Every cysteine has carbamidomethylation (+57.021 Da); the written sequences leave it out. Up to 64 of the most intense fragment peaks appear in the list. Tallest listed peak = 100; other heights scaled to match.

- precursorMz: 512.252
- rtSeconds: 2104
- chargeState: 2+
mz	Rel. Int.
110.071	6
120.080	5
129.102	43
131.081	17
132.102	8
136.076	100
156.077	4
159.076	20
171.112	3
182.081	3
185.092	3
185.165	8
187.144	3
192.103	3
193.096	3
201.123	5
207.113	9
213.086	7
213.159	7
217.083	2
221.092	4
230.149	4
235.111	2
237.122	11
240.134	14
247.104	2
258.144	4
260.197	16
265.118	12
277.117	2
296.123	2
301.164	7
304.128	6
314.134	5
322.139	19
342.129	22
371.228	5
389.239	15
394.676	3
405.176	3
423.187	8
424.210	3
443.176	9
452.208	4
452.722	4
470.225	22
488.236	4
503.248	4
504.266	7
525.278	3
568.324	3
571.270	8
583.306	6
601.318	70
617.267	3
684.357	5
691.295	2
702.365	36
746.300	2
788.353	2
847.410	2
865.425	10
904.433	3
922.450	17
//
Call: TGYTPDEKL, probability 0.99
Modifications: none; Molecular formula: C45H70N10O17; Intensity explained: 78%; Protein: NADH dehydrogenase [ubiquinone] 1 beta subcomplex subunit 6 (NDUFB6, O95139); Location: 2-10; Neutral mass: 1022.489 Da; Stretches of unproven order: none
Assigned peaks:
  131.081 a2
  132.102 y1
  136.076 imm(Y)
  159.076 b2
  185.092 internal PD-CO
  193.096 internal GY-CO
  213.086 internal PD
  221.092 internal GY
  230.149 internal EK-CO
  237.122 internal YT-CO
  240.134 internal EK-H2O
  258.144 internal EK
  260.197 y2
  265.118 internal YT
  296.123 internal TPD-H2O
  301.164 y5²⁺
  304.128 b3-H2O
  314.134 internal TPD
  322.139 b3
  342.129 internal PDE
  371.228 y3-H2O
  389.239 y3
  405.176 b4-H2O
  423.187 b4
  424.210 y7-H2O²⁺
  443.176 internal TPDE
  452.722 y8-H2O²⁺
  470.225 internal PDEK
  503.248 parent-H2O²⁺
  504.266 y4
  583.306 y5-H2O
  601.318 y5
  684.357 y6-H2O
  702.365 y6
  746.300 b7-H2O
  865.425 y7
  904.433 y8-H2O
  922.450 y8

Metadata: Sampled organism(s): Homo sapiens. How were the ions fragmented? By HCD.